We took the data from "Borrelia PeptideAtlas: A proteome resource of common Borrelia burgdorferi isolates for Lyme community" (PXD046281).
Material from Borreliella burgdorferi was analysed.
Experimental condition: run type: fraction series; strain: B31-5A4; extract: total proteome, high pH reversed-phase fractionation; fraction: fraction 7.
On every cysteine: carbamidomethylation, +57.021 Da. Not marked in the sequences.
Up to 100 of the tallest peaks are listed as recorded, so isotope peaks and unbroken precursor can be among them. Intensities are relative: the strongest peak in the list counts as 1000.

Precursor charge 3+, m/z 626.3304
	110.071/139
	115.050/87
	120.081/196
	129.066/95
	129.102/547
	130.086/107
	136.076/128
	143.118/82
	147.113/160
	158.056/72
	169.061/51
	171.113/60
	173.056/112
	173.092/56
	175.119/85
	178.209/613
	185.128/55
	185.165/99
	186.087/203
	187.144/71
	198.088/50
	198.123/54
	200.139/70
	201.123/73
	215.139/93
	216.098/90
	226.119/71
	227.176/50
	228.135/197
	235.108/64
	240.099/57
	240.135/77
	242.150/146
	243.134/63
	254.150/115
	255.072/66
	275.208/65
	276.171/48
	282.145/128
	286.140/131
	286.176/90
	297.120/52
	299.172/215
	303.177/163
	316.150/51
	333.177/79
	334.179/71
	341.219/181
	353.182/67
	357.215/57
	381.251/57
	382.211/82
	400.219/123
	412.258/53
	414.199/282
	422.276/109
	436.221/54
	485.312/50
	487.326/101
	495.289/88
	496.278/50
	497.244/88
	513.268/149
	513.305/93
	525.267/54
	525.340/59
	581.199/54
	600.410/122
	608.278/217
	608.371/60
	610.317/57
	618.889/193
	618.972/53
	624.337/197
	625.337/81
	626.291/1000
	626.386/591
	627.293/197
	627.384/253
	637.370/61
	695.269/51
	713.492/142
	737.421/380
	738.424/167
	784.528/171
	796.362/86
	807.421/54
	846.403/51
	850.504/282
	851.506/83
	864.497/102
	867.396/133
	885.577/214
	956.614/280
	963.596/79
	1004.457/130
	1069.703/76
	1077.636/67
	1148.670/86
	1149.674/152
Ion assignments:
| m/z | ion |
|---|---|
| 120.081 | Imm-F |
| 129.066 | a1 |
| 129.102 | y1-H2O |
| 130.086 | y1-NH3 |
| 147.113 | y1 |
| 275.208 | y2 |
| 422.276 | y3 |
| 624.337 | y5 |
| 625.337 | y5 13C |
| 737.421 | y6 |
| 738.424 | y6 13C |
| 850.504 | y7 |
| 851.506 | y7 13C |
| 963.596 | y8 |
| 1077.636 | y9 |
| 1148.670 | y10 |
| 1149.674 | y10 13C |
Call: (ac)-NNENTLANLIISDFKK selected as M+1
Estimated probability: 0.40
Alternatives: (ac)-NN(deam)ENTLANLIISDFKK [0.20]; (ac)-NNEN(deam)TLANLIISDFKK [0.20]; (ac)-N(deam)NENTLANLIISDFKK [0.10]
Measured neutral mass: 1875.969 Da (M+1 peak)